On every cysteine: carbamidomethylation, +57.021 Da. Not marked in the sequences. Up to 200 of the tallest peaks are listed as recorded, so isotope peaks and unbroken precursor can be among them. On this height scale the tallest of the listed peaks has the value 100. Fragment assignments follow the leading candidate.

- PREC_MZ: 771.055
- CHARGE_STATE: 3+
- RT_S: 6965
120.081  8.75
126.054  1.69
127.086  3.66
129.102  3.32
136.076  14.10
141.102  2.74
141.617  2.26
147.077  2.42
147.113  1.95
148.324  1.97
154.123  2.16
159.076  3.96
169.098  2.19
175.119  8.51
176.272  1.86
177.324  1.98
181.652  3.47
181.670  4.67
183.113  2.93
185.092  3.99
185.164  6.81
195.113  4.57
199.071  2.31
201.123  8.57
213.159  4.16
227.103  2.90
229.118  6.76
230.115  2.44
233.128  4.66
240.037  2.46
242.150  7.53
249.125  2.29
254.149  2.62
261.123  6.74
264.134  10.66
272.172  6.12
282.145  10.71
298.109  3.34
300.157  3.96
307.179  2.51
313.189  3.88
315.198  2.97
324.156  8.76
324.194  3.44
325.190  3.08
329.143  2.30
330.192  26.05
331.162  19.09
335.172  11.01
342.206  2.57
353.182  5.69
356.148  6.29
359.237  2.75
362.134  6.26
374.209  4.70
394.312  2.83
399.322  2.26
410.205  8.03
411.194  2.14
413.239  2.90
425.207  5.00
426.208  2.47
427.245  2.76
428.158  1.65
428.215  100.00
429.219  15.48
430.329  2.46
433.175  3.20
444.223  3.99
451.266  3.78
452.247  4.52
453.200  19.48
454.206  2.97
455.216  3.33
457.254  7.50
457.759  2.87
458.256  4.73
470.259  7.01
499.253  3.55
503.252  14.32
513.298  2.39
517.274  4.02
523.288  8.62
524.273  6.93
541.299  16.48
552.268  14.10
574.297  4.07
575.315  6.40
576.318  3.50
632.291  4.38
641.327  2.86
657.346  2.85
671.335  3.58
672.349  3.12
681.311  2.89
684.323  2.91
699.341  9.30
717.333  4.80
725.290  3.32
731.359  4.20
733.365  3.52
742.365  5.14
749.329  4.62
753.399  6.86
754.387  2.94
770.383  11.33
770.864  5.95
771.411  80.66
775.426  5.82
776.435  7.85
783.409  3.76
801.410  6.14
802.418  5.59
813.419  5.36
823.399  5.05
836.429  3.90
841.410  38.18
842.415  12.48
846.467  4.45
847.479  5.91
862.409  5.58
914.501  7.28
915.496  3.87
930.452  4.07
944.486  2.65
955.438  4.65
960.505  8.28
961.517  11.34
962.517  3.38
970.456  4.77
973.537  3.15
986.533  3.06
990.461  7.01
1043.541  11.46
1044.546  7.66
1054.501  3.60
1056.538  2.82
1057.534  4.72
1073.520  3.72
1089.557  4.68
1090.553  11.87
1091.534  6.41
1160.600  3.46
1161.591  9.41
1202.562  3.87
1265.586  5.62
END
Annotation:
147.077 y2 +AG
331.162 y4 +PS
428.215 y5 +P
499.253 y6 +A
229.118 b2 +EV
342.206 b3 +I
470.259 b4 +Q
541.299 b5 +A
801.410 b7 +PY
914.501 b8 +I
1043.541 b9 +E
410.205 y5-H2O
699.341 y8-H2O
324.194 b3-H2O
452.247 b4-H2O
523.288 b5-H2O
524.273 b5-NH3
783.409 b7-H2O
201.123 a2
264.134 int(PPS-H2O)
282.145 int(PPS)
313.189 int(IQA)
324.156 int(EPP)
353.182 int(APPS)
356.148 int(PEE)
374.209 int(PYI)
453.200 int(EPPE)
455.216 int(PEEV)
503.252 int(PYIE)
552.268 int(PPEEV)
120.081 immonium F
136.076 immonium Y
429.219 y5 13C
454.206 int(EPPE) 13C
802.418 b7 13C
1044.546 b9 13C
Interpretation: EVIQAPYIEPPEEVFAAPPSAG
Estimated confidence: 90%
PTMs: none
Calculated monoisotopic mass: 2310.1420 Da
Matched intensity: 39%
Bonds covered: 11 of 21
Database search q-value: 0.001
Source protein: ESX-1 secretion system protein EccCb1 (eccCb1, P9WNB1)
Order not shown by the fragments: E1-V2, P6-Y7, P10-A16, P19-S20, A21-G22

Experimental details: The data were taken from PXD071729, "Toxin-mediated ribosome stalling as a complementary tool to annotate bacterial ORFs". Source organism: Mycobacterium tuberculosis H37Rv. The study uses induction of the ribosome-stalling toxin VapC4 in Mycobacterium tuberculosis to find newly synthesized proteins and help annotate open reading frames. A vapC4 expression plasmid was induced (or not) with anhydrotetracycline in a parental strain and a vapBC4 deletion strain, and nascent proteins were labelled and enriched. The digesting enzyme was trypsin. Measured on Orbitrap Eclipse.